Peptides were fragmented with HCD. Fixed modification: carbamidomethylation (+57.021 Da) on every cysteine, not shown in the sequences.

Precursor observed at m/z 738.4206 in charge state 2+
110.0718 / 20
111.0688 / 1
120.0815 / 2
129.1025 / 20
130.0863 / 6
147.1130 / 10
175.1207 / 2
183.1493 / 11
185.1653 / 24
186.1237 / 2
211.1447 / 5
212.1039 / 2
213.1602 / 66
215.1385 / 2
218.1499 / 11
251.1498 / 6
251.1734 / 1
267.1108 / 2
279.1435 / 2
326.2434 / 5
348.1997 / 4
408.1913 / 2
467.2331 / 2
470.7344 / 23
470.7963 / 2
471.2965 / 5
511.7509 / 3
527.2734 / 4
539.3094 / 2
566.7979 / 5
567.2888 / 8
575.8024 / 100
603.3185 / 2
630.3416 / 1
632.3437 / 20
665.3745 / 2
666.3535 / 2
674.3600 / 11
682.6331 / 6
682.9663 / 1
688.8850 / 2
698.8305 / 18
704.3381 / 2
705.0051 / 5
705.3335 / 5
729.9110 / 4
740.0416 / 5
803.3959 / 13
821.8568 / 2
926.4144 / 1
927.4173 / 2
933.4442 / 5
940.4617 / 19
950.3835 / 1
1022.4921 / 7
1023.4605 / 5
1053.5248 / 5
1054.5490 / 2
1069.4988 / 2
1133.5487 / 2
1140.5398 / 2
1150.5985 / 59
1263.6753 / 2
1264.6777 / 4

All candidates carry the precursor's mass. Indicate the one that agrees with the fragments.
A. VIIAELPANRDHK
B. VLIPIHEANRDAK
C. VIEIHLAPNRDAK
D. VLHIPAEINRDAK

Candidate B.

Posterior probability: 99%
Explained peaks:
- 147.1130: y1
- 218.1499: y2
- 603.3185: y5
- 674.3600: y6
- 803.3959: y7
- 940.4617: y8
- 470.7344: y8++
- 527.2734: y9++
- 1150.5985: y10
- 575.8024: y10++
- 1263.6753: y11
- 632.3437: y11++
- 688.8850: y12++
- 213.1602: b2
- 326.2434: b3
- 665.3745: b12++
- 129.1025: y1-H2O
- 130.0863: y1-NH3
- 566.7979: y10-H2O++
- 567.2888: y10-NH3++
- 185.1653: a2
- 729.9110: precursor-NH3++
- 183.1493: int IP-CO
- 211.1447: int IP
- 251.1498: int IH
- 267.1108: int HE
- 110.0718: H immonium